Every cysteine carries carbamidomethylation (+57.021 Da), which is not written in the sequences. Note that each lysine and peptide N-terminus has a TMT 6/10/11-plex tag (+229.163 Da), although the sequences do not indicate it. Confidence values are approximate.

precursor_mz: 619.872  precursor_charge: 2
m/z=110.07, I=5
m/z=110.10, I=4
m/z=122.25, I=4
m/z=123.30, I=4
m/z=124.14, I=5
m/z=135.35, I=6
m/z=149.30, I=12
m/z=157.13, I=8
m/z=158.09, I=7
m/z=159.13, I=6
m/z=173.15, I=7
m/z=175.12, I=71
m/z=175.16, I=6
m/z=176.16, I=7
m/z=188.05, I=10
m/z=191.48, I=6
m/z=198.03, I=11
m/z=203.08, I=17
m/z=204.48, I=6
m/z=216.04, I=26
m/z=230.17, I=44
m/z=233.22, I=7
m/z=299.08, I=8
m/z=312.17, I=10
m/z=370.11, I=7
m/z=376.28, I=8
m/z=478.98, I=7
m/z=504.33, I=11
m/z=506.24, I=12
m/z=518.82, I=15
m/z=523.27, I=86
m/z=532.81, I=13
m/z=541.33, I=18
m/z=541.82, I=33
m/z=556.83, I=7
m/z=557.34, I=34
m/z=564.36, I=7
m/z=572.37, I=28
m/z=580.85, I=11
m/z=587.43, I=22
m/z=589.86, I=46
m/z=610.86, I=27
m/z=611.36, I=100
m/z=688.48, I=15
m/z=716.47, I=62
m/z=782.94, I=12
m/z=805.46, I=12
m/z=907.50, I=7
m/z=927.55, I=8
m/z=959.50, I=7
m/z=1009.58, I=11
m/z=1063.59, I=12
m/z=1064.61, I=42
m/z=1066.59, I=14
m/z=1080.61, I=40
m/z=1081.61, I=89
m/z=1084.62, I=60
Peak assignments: {"y(1)": 175.12, "y(2)": 312.17, "y(5)": 523.27, "b(1)": 587.43, "b(2)": 716.47, "b(5)": 927.55, "b(6)": 1064.61, "b(6)²⁺": 532.81, "y(1)-NH3": 158.09, "y(5)-NH3": 506.24, "a(2)": 688.48, "precursor-H2O²⁺": 610.86, "precursor-NH3²⁺": 611.36, "immonium H": 110.07, "intact tag": 230.17}
Ranked matches:
1. KEPGGHR [toss-up]

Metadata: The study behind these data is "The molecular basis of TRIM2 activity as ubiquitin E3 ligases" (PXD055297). Species listed for the study: Homo sapiens and Mus musculus. Recorded for this sample: method: TMT isobaric labelling, high pH reversed-phase fractionation, nanoLC-MS/MS DDA; fraction: fraction 11. enzyme=trypsin. The data were collected using HCD fragmentation.